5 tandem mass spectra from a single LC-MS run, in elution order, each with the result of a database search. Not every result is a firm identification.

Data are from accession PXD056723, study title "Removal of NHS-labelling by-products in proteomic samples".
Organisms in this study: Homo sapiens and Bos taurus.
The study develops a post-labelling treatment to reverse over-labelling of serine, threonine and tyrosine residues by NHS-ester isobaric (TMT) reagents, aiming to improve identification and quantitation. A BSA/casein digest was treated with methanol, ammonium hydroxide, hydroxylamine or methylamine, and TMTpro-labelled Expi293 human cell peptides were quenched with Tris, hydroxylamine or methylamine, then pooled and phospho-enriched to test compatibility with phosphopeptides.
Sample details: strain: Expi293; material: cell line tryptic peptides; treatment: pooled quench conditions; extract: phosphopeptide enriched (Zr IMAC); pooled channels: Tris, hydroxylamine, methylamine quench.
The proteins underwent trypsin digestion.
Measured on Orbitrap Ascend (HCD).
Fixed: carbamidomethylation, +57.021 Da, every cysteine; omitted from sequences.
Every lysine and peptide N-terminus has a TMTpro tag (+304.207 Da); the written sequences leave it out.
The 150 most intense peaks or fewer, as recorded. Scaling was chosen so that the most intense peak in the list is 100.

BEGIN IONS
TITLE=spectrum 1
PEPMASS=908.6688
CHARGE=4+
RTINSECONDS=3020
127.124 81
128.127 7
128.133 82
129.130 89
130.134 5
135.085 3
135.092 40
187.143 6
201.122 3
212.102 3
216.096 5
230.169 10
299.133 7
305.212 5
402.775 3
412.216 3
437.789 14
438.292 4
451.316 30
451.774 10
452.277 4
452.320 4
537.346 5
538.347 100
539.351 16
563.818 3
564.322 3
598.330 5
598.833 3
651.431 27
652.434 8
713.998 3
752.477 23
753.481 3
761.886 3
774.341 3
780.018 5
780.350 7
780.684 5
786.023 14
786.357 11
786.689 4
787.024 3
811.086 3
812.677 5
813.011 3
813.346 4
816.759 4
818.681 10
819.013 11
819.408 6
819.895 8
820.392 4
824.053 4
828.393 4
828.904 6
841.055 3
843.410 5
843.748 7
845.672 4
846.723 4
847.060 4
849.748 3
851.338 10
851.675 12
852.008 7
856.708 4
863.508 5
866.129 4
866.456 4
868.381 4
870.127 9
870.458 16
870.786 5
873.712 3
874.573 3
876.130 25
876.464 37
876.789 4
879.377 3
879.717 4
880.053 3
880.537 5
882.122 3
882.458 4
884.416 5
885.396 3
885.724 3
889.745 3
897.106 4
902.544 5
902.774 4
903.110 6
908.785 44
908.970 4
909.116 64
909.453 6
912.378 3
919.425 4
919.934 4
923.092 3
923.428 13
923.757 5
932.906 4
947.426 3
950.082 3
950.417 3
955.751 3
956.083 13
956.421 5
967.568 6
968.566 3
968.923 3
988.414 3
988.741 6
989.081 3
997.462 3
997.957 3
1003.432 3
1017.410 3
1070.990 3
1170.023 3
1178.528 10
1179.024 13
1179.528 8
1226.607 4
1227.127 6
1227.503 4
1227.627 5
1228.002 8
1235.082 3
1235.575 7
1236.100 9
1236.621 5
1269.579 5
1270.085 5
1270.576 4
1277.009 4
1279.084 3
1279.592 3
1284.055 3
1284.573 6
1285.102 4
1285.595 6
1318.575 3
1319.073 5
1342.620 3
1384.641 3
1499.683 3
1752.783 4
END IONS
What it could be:
1) RGLRDSHS(ph)S(ph)EEDEASSQTDLSQTISK - likely
2) RGLRDS(ph)HS(ph)SEEDEASSQTDLSQTISK - long shot
3) RGLRDS(ph)HSS(ph)EEDEASSQTDLSQTISK - long shot
The doubt is over which residue is modified.
Marked peaks for the leading candidate: y2 at 538.347, reporter ion at 129.130, reporter ion at 128.133, reporter ion at 127.124, y1 at 451.316, y3 at 651.431, y4 at 752.477, y2 M+1 at 539.351, b19^3+ M+1 at 851.675, b5^2+ at 451.774, b19^3+ at 851.338, y3 M+1 at 652.434, reporter ion at 128.127, b19^3+ M+2 at 852.008, y6 at 967.568, b8-H3PO4^2+ at 598.330, y5-NH3 at 863.508, b5 at 902.544, y5 at 880.537, reporter ion at 130.134, intact tag at 305.212, y1 M+1 at 452.320, b12-H3PO4^2+ at 868.381, b5^2+ M+1 at 452.277, b13-H3PO4^2+ at 932.906, b14^2+ at 1017.410, y4 M+1 at 753.481, b7^2+ M+1 at 564.322, y6 M+1 at 968.566, b20-H3PO4^2+ at 1284.055, y18^2+ at 1170.023, b7^2+ at 563.818, b8-H3PO4^2+ M+1 at 598.833

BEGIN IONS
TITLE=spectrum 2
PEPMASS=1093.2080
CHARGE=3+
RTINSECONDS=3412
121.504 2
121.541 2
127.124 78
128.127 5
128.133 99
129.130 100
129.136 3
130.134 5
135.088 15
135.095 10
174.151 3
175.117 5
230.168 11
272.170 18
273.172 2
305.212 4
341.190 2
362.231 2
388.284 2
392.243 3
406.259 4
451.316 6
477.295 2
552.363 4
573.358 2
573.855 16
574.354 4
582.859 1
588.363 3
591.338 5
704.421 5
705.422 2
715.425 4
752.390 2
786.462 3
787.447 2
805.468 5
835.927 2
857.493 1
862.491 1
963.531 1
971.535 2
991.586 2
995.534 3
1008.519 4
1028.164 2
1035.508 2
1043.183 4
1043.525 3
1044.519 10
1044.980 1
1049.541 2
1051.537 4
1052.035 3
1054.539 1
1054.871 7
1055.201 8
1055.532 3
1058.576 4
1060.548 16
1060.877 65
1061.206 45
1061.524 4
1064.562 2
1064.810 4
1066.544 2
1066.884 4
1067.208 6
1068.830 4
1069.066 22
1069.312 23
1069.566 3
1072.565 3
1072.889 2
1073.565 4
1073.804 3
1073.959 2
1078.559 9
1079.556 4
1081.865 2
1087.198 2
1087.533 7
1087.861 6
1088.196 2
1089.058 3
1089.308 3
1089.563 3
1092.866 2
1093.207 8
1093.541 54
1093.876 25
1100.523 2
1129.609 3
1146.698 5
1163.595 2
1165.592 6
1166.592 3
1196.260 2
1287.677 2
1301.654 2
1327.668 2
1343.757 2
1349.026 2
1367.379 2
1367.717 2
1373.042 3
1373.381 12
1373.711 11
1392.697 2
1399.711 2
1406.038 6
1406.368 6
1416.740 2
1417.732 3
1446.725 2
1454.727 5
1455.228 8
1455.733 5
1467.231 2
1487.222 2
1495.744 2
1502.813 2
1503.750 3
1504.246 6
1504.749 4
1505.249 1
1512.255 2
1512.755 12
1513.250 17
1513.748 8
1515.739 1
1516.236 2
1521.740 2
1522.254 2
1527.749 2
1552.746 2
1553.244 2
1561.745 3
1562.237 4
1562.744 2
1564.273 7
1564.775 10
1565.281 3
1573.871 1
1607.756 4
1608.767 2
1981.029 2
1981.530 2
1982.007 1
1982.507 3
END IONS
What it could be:
1) TANLTGTDSPETDASASLQQNKS(ph)PR - near certain
Calculated monoisotopic mass: 3276.6120 Da
Bonds covered: 12 of 24
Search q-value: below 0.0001
Marked peaks: reporter ion at 129.130, reporter ion at 128.133, reporter ion at 127.124, y2 at 272.170, precursor-H3PO4^3+ at 1060.548, b8 at 1078.559, precursor^3+ at 1093.207, b23-H3PO4^2+ M+1 at 1455.228, precursor-NH3^3+ at 1087.533, precursor-NH3^3+ M+1 at 1087.861, b9 at 1165.592, b5 at 805.468, b3 at 591.338, b4 at 704.421, y1 at 175.117, b23-H3PO4^2+ M+2 at 1455.733, reporter ion at 128.127, b23-H3PO4^2+ at 1454.727, reporter ion at 130.134, b8 M+1 at 1079.556, intact tag at 305.212, b1 at 406.259, b13 at 1607.756, y17-H3PO4^2+ at 1051.537, b9 M+1 at 1166.592, y17-H3PO4^2+ M+1 at 1052.035, reporter ion at 129.136, b13 M+1 at 1608.767, b2 at 477.295, y2 M+1 at 273.172, y17^2+ at 1100.523, precursor-NH3^3+ M+2 at 1088.196, precursor-H2O^3+ at 1087.198, b4 M+1 at 705.422, y9-H3PO4 at 1343.757, y12^2+ at 835.927, y3-H3PO4 at 341.190, b6 at 862.491, b7 at 963.531

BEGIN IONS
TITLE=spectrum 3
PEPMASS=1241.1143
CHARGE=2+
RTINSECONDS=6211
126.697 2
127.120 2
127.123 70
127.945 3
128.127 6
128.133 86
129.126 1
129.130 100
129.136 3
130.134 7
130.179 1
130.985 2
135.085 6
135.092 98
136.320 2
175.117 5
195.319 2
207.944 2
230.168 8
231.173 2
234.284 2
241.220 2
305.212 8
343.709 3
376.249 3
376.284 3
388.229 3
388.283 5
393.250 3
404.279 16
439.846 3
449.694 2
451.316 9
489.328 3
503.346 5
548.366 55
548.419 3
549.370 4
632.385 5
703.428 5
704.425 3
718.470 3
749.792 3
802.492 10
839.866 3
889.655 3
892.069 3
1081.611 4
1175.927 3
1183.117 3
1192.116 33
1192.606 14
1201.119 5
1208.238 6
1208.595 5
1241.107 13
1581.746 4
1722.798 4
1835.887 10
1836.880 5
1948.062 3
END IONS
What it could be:
1) VVEAVNS(ph)DSDSEFGIPK - toss-up
2) VVEAVNSDS(ph)DSEFGIPK - long shot
The doubt is over which residue is modified.
Marked peaks for the leading candidate: reporter ion at 129.130, reporter ion at 128.133, reporter ion at 127.123, y2 at 548.366, precursor-H3PO4^2+ at 1192.116, b1 at 404.279, precursor^2+ at 1241.107, b5 at 802.492, b15-H3PO4 at 1835.887, y1 at 451.316, intact tag at 305.212, reporter ion at 130.134, reporter ion at 128.127, b3 at 632.385, b2 at 503.346, b15-H3PO4 M+1 at 1836.880, b4 at 703.428, y7 at 1081.611, y2 M+1 at 549.370, y12-H3PO4 at 1581.746, b14-H3PO4 at 1722.798, y4 at 718.470, a1 at 376.284, b4 M+1 at 704.425, reporter ion at 129.136, reporter ion at 127.120, reporter ion at 129.126

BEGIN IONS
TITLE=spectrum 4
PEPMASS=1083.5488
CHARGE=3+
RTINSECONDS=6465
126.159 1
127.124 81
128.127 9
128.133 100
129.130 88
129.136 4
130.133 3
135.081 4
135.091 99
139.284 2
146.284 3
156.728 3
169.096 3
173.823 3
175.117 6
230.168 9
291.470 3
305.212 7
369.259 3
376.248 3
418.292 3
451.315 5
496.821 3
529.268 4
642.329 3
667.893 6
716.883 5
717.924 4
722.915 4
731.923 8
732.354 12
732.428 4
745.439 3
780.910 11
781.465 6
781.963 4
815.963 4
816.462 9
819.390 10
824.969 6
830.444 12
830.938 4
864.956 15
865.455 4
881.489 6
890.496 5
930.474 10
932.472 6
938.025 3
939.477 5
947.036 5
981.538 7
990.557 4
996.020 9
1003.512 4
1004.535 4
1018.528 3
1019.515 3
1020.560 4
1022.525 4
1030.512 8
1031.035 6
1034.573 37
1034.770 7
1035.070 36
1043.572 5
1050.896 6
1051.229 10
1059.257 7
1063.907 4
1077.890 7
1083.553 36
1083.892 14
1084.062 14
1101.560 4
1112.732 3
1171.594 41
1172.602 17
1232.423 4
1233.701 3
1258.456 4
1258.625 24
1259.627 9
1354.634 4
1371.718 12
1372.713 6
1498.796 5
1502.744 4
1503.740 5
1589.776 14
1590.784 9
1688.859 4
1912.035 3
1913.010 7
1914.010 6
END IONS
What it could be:
1) KSS(ph)VDLNQVSMLSPAALSPASSSQR - toss-up
2) KS(ph)SVDLNQVSMLSPAALSPASSSQR - toss-up
The doubt is over which residue is modified.
Marked peaks for the leading candidate: reporter ion at 128.133, reporter ion at 129.130, reporter ion at 127.124, y12 at 1171.594, precursor^3+ at 1083.553, y13 at 1258.625, y12 M+1 at 1172.602, b10-H2O^2+ at 864.956, y16 at 1589.776, precursor^3+ M+1 at 1083.892, b9^2+ at 830.444, y7 at 732.354, y14 at 1371.718, b8^2+ at 780.910, b11-H2O^2+ at 930.474, precursor-H3PO4^3+ M+1 at 1051.229, y8 at 819.390, reporter ion at 128.127, y16 M+1 at 1590.784, y13 M+1 at 1259.627, b12^2+ at 996.020, b8-H3PO4^2+ at 731.923, precursor-NH3^3+ at 1077.890, intact tag at 305.212, b7-H3PO4^2+ at 667.893, precursor-H3PO4^3+ at 1050.896, y14 M+1 at 1372.713, b13-NH3^2+ at 1031.035, y1 at 175.117, y9 at 932.472, b10-H3PO4^2+ at 824.969, b9-H3PO4^2+ at 781.465, y15 M+1 at 1503.740, b7^2+ at 716.883, b11^2+ at 939.477, b12-H3PO4^2+ at 947.036, b11-H3PO4^2+ at 890.496, y11-NH3^2+ at 529.268, b13-H3PO4^2+ at 990.557, y15 at 1502.744, b9-H3PO4^2+ M+1 at 781.963, reporter ion at 129.136, y17 at 1688.859, b10-H2O^2+ M+1 at 865.455, b8-H3PO4^2+ M+1 at 732.428, y20^2+ at 1022.525, y10 at 1003.512, b1^2+ at 369.259, int(PA) at 169.096, b4-H3PO4^2+ at 496.821, reporter ion at 130.133

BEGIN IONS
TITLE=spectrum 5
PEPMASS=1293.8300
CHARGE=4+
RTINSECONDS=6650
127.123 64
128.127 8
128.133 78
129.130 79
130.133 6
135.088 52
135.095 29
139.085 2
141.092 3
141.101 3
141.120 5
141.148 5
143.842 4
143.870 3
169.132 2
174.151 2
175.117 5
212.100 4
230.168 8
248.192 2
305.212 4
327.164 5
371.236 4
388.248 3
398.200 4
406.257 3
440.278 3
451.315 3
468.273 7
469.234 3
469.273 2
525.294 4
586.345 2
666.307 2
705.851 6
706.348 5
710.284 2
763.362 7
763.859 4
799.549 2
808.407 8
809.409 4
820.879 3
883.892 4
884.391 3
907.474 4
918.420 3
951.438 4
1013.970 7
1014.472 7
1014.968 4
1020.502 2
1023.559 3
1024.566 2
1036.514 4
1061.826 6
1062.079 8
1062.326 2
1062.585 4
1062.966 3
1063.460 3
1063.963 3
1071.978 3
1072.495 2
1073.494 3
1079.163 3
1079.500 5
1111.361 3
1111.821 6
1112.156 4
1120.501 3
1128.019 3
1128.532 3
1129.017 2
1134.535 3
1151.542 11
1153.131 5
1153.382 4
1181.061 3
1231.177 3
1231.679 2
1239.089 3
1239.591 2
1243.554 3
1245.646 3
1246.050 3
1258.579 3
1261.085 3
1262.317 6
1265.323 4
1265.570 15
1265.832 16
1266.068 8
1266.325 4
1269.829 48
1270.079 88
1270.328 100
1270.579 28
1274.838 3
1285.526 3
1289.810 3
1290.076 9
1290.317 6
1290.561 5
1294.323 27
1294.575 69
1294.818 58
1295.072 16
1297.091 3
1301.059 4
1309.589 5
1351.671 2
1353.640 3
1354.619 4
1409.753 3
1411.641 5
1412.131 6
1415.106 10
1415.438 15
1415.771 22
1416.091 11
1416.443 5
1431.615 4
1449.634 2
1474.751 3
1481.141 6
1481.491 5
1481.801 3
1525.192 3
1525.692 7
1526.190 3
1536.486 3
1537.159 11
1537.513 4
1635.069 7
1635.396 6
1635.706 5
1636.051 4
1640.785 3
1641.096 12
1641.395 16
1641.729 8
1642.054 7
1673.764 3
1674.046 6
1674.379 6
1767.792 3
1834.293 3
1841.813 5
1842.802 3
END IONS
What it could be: no peptide assigned